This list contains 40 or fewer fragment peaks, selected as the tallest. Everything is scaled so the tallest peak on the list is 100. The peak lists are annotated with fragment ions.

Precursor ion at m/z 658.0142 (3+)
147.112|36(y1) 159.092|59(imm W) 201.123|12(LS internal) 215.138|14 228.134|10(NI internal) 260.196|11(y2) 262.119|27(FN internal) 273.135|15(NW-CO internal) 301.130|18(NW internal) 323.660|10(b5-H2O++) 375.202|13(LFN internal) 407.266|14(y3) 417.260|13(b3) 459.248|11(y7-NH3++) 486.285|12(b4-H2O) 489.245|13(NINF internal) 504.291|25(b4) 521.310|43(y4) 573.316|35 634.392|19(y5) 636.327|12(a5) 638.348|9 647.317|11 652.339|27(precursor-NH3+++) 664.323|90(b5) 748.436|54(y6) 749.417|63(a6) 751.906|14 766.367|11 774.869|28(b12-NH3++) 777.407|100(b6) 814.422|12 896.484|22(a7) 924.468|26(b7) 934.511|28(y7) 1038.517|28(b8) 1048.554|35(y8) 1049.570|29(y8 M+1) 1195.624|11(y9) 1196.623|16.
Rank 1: RFLSC(+57.02)LFNWNINFIK
Match confidence: near certain
Could also be: nothing close
Precursor mass error: +0.9 ppm
Backbone bonds with an ion: 12 of 14
From protein: Condensin-2 complex subunit G2 (NCAPG2, Q86XI2)
Position in protein: 227-241
Precursor neutral mass: 1971.021 Da

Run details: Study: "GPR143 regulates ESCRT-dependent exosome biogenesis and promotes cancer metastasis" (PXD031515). Organism of origin: Homo sapiens. The measurements were made on Q Exactive.